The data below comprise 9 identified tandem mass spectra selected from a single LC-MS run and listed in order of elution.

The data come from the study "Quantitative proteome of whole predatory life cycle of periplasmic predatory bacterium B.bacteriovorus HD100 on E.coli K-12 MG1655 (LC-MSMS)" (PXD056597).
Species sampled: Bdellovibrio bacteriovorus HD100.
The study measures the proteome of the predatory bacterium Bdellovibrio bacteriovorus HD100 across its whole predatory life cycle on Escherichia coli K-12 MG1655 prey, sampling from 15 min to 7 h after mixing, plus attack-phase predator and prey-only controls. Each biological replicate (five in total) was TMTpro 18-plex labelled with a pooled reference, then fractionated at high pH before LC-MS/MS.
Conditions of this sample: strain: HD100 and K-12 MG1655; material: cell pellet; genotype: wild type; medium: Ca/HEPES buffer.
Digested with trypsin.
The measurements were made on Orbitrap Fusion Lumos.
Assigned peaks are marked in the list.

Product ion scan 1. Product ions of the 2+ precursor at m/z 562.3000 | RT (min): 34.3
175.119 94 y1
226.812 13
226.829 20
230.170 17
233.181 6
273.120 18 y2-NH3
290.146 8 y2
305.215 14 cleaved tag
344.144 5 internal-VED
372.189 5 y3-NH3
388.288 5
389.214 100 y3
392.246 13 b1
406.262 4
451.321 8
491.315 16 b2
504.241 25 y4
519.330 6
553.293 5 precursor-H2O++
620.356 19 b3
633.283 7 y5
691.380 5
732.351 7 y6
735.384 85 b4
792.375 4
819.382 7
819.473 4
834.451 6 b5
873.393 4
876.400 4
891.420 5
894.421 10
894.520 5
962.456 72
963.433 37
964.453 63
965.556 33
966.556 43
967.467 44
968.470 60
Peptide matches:
1. [TMTpro]-SVEDVDR (0.99)
Modified residues: a TMTpro tag on the N-terminus | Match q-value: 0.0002 | Protein's organism: Bdellovibrio bacteriovorus

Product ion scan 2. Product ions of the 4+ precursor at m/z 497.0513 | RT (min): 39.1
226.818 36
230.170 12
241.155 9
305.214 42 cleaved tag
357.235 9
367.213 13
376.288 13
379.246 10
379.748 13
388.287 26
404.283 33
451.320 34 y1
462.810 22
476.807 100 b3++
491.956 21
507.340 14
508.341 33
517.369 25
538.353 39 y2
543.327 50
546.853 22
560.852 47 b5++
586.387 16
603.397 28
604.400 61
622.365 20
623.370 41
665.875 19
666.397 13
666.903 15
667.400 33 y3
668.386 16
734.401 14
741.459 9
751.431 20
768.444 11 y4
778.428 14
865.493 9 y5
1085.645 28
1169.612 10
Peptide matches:
1. [TMTpro]-NTK[TMTpro]PAPTESK[TMTpro] (0.99)
Modified residues: a TMTpro tag on the N-terminus, a TMTpro tag on K3 and a TMTpro tag on K10 | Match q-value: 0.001 | Protein's organism: Bdellovibrio bacteriovorus
Further peaks fit a co-eluting peptide: [TMTpro]-LVSHQDGK[TMTpro] (3+), giving y2 508.341, b2 517.369, b3 604.400, y3 623.370, b4 741.459, y4 751.431

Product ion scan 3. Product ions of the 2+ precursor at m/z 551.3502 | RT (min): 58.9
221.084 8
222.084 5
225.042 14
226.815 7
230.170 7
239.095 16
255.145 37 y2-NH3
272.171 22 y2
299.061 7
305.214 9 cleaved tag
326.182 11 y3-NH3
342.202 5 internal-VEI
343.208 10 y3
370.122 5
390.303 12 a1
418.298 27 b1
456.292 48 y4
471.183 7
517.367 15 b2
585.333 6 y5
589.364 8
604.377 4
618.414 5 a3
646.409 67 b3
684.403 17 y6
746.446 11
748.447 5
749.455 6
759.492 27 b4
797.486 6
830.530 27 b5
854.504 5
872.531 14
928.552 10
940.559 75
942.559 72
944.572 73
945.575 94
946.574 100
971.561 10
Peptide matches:
1. [TMTpro]-IVEIAPR (0.99)
Modified residues: a TMTpro tag on the N-terminus | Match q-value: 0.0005 | Protein's organism: Bdellovibrio bacteriovorus

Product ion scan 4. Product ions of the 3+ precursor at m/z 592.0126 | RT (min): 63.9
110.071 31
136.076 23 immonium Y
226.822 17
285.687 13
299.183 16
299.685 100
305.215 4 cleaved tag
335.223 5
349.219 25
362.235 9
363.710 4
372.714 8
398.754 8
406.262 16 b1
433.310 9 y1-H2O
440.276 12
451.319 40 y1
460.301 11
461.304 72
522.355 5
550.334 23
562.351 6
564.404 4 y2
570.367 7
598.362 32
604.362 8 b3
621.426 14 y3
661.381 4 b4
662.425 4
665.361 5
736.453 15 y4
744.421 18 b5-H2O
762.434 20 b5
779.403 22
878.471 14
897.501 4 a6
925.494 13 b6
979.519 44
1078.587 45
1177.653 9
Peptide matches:
1. [TMTpro]-TPTGTYIDGIK[TMTpro] (0.99)
Modified residues: a TMTpro tag on the N-terminus and a TMTpro tag on K11 | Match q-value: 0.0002 | Protein's organism: Bdellovibrio bacteriovorus

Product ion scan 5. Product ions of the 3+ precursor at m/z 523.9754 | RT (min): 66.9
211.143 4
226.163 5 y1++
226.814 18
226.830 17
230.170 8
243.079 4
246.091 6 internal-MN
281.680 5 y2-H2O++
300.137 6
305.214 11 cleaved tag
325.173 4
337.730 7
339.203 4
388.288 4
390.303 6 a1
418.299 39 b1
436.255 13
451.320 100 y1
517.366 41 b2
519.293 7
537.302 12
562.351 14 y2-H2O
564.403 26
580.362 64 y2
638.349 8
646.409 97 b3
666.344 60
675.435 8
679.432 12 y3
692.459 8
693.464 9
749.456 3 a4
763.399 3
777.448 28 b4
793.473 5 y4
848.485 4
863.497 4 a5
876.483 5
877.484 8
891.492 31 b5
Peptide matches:
1. [TMTpro]-LVEMNVEK[TMTpro] (0.99)
Modified residues: a TMTpro tag on the N-terminus and a TMTpro tag on K8 | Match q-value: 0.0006 | Protein's organism: Bdellovibrio bacteriovorus
Further peaks fit a co-eluting peptide: [TMTpro]-MTEPIQIK[TMTpro] (3+), giving b2 537.302, y2 564.403, b3 666.344, y3 692.459, b4 763.399, b5 876.483

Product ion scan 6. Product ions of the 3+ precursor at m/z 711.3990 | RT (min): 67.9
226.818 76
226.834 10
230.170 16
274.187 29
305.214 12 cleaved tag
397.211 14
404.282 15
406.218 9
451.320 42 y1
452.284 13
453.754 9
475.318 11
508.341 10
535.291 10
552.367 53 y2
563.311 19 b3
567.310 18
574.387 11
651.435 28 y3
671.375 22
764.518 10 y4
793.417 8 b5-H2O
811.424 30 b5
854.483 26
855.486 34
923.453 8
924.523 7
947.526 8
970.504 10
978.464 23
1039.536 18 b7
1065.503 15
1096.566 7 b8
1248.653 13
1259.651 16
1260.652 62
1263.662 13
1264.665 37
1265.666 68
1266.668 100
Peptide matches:
1. [TMTpro]-SGNFTLDGSGQLVTK[TMTpro] (0.99)
Modified residues: a TMTpro tag on the N-terminus and a TMTpro tag on K15 | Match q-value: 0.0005 | Protein's organism: Bdellovibrio bacteriovorus

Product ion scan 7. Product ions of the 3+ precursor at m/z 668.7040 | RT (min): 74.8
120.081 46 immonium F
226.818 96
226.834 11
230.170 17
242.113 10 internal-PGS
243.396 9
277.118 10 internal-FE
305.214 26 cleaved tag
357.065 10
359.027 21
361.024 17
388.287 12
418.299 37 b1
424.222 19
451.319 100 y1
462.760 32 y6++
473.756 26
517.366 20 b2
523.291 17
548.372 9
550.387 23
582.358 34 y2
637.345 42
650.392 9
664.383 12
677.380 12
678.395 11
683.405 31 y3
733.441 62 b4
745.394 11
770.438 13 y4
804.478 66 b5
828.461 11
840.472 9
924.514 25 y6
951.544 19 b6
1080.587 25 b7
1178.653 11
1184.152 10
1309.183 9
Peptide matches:
1. [TMTpro]-IVTDAFEPGSTMK[TMTpro] (0.99)
Modified residues: a TMTpro tag on the N-terminus and a TMTpro tag on K13 | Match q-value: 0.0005 | Protein's organism: Bdellovibrio bacteriovorus

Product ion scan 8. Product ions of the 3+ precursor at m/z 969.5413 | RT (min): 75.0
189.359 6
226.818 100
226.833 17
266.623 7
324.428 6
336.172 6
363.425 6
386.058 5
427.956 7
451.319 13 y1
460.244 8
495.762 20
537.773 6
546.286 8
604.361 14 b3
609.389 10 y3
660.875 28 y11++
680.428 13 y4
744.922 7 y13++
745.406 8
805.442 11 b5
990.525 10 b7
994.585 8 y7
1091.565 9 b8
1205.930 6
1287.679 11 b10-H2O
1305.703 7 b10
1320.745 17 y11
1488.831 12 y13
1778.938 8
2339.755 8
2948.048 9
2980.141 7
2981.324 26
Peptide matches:
1. [TMTpro]-DALSNNATLTLPAPGTANSLAGTK[TMTpro] (0.90)
Modified residues: a TMTpro tag on the N-terminus and a TMTpro tag on K24 | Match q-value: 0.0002 | Protein's organism: Bdellovibrio bacteriovorus

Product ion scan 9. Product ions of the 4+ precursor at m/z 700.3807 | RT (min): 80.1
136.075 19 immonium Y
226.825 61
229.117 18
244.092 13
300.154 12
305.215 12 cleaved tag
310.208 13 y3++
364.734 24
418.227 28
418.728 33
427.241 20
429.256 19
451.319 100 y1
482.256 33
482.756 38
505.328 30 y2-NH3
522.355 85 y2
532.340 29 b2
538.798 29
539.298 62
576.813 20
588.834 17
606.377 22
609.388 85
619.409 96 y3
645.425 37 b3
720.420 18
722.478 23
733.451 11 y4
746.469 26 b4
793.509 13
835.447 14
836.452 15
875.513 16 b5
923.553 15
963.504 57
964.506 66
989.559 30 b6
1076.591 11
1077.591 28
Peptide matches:
1. [TMTpro]-INITENYVGVTGEAWNNPAK[TMTpro] (0.90)
Modified residues: a TMTpro tag on the N-terminus and a TMTpro tag on K20 | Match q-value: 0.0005 | Protein's organism: Bdellovibrio bacteriovorus
Further peaks fit a co-eluting peptide: [TMTpro]-SLTNDQIVEALSAK[TMTpro] (3+), giving b3 606.377, y3 609.388, b4 720.420, y5 793.509, b5 835.447, b6 963.504, b7 1076.591